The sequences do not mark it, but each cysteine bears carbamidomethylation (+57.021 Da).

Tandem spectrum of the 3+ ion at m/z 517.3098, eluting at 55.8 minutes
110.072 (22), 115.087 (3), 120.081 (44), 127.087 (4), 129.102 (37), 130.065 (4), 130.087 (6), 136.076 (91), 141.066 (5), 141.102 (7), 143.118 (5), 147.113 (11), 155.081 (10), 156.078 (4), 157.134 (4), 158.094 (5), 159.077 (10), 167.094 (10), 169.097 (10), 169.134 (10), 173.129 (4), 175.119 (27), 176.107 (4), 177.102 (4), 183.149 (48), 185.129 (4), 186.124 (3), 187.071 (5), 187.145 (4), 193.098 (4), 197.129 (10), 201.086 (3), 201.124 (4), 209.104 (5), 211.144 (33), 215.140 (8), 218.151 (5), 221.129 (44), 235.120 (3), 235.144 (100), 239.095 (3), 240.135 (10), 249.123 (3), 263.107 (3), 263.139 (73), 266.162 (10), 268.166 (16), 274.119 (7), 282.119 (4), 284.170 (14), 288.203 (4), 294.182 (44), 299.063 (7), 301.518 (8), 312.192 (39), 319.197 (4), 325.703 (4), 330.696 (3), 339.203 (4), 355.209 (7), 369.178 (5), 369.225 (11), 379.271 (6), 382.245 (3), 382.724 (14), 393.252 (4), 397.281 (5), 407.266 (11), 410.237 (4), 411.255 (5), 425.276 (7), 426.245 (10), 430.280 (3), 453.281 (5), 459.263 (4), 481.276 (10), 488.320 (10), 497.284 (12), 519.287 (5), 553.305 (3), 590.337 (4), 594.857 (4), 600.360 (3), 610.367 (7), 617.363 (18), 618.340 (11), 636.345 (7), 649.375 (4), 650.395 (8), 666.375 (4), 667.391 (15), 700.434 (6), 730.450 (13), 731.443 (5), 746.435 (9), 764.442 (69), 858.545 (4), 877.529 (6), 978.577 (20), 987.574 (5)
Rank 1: VYVPLTLPGLAAAHK (prob. 99%)
Monoisotopic mass: 1548.9028 Da; Precursor error: +3.1 ppm; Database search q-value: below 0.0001; Protein match: Uncharacterized protein (OGH68_13630, A0ABY6I605); Protein positions: 3-17; Species: Streptomyces peucetius; Measured neutral mass: 1548.908 Da
Ions assigned:
110.072 → H immonium
129.102 → y1-H2O
130.087 → y1-NH3
136.076 → Y immonium
147.113 → y1
235.144 → a2
263.139 → b2
266.162 → y2-H2O
268.166 → internal LPG
284.170 → y2
294.182 → internal PLT-H2O
312.192 → internal PLT
339.203 → internal PGLA
355.209 → y3
382.724 → y8++
410.237 → internal PGLAA
425.276 → internal PLTL
426.245 → y4
459.263 → b4
481.276 → y10-NH3++
497.284 → y5
594.857 → y12++
610.367 → y6
667.391 → y7
764.442 → y8
877.529 → y9
978.577 → y10

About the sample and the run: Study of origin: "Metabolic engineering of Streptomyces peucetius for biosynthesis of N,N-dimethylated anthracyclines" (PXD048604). The sample was obtained from Streptomyces peucetius subsp. caesius. Proteins were subjected to digestion with trypsin. Recorded with HCD fragmentation (instrument: Q Exactive HF).